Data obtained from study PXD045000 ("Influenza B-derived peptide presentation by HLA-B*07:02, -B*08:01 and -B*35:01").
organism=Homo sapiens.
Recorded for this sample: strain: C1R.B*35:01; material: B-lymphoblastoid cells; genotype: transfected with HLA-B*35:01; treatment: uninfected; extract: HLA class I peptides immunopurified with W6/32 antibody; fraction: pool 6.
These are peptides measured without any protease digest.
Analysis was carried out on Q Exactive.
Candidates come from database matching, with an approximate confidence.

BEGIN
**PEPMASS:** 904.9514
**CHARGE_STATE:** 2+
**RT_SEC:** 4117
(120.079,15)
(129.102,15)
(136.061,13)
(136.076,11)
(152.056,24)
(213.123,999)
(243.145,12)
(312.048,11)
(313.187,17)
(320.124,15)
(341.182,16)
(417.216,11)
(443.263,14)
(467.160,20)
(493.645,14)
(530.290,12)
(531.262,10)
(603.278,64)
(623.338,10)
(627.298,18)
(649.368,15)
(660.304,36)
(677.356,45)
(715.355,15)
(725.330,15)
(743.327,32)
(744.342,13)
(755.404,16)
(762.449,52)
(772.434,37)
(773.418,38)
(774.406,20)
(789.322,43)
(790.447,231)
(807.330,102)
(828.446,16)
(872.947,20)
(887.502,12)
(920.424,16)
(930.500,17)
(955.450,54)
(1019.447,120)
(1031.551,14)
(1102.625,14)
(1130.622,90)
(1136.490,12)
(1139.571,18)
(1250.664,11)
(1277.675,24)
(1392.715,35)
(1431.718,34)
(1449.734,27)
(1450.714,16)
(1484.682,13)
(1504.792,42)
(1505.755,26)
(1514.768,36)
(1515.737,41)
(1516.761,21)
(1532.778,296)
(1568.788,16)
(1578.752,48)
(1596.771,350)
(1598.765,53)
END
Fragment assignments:
y2: 213.123
y10: 1019.447
b2: 243.145
b4: 443.263
b5: 530.290
b6: 677.356
b7: 790.447
b8: 887.502
b10: 1031.551
b11: 1130.622
b12: 1277.675
b13: 1392.715
b14: 1449.734
b15: 1596.771
y10-CH4SO: 955.450
b7-H2O: 772.434
b7-NH3: 773.418
b14-H2O: 1431.718
b15-CH4SO: 1532.778
b15-H2O: 1578.752
a6: 649.368
a7: 762.449
a11: 1102.625
precursor-CH4SO++: 872.947
internal FDG: 320.124
internal PSGV: 341.182
internal FDGM(ox): 467.160
internal PSGVFD: 603.278
F immonium: 120.079
Potential peptides:
#1 KNSLSFLPSGVFDGM(ox)PP [0.99]
Modifications: oxidation on M15
Calculated monoisotopic mass: 1807.8815 Da
Mass error: +3.7 ppm
Intensity explained: 77%
Bond coverage: 12 of 16
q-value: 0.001
Organism: Homo sapiens
Stretches of unproven order: K1-N2, S3-L4, S9-G10